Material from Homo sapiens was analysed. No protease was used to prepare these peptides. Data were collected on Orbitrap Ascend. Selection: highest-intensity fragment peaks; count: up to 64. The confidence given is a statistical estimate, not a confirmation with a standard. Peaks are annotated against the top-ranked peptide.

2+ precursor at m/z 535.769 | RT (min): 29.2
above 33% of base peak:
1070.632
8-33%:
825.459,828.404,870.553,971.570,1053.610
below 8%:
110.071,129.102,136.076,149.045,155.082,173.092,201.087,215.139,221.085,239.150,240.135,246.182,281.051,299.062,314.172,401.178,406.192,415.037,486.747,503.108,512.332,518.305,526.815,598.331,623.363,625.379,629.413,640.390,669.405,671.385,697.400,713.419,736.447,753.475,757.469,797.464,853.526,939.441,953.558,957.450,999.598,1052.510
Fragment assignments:
828.404 → y7
957.450 → y8
939.441 → b8
406.192 → y7-17(2+)
215.139 → a2
110.071 → H immonium
Proposed sequence: IEHEMKNGI, probability 0.90
PTMs: none | Calculated monoisotopic mass: 1069.5226 Da | Share of listed intensity explained: 8% | Cleavages seen: 3 of 8 | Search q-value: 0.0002 | Protein's organism: Homo sapiens | Order not fixed by the main ion series: H3-G8
Probable co-eluting peptide: AELQRVQKV (2+), giving b2 201.087, y2 246.182, b3 314.172, b5 598.331, y5 629.413, b6 697.400, y6 757.469, b7 825.459, y7 870.553, b8 953.558, y8 999.598